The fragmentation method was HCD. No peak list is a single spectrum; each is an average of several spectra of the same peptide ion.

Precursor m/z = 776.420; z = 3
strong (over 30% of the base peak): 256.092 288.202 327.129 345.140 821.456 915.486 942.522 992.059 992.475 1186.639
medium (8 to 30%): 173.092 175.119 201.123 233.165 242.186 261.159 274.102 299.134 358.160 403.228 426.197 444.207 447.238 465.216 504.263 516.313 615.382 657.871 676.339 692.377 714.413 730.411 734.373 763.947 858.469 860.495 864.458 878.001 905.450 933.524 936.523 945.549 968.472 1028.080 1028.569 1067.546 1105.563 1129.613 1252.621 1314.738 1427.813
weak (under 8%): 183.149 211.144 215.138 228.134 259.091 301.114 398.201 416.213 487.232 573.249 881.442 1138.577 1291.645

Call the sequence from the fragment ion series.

Precursor m/z 776.420 at 3+ works out to 2326.238 Da neutral mass.

The y series is read from the C-terminus and starts from water plus a proton (19.018):
y1 175.119: +156.101 = R
y2 288.202: +113.083 = L/I
y3 403.228: +115.026 = D
y4 516.313: +113.085 = L/I
y5 615.382: +99.069 = V
y6 730.411: +115.029 = D
y7 858.469: +128.058 = Q
y8 915.486: +57.017 = G
y9 1028.569: +113.083 = L/I
y10 1129.613: +101.044 = T
y11 1186.639: +57.026 = G
y12 1314.738: +128.099 = K
y13 1427.813: +113.075 = L/I
What is left from the last y ion to MH+: 899.43 = residues not identified by this step

b series, N-terminal end first, starting from the mass of a proton (1.007):
b 274.102: +273.095 = a gap that may be S + W (this step gives no order)
b 345.140: +71.038 = A
b 444.207: +99.067 = V
b 573.249: +129.042 = E

Across the two ladders, b 573.249 to the complement of y 1427.813: 327.19 = residues not identified by this step

Combined: [273.095]AVE[327.19]LKGTLGQDVLDLR. These steps give only the mass of each gap. Any L could be I.

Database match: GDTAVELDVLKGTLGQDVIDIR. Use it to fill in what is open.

GDT weighs 273.096, for the gap of 273.095.
LDV weighs 327.179, for the gap of 327.19.
Peptide mass: 2326.238 Da (calculated).

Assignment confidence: almost certain, 99%
Peak assignments:
TA internal 173.092
y1 175.119
TL internal 215.138
LK internal 242.186
b3-18 256.092
b3 274.102
y2 288.202
GQD internal 301.114
b4-18 327.129
b4 345.140
ELD internal 358.160
y3 403.228
a5 416.213
b5-18 426.197
b5 444.207
y4 516.313
b6 573.249
y5 615.382
y12^2+ 657.871
y13^2+ 714.413
y6 730.411
y14^2+ 763.947
y15^2+ 821.456
y7 858.469
y16^2+ 878.001
y8 915.486
y17-18^2+ 933.524
y17^2+ 942.522
y18^2+ 992.059
y9 1028.569
y10 1129.613
y11 1186.639
y12 1314.738
y13 1427.813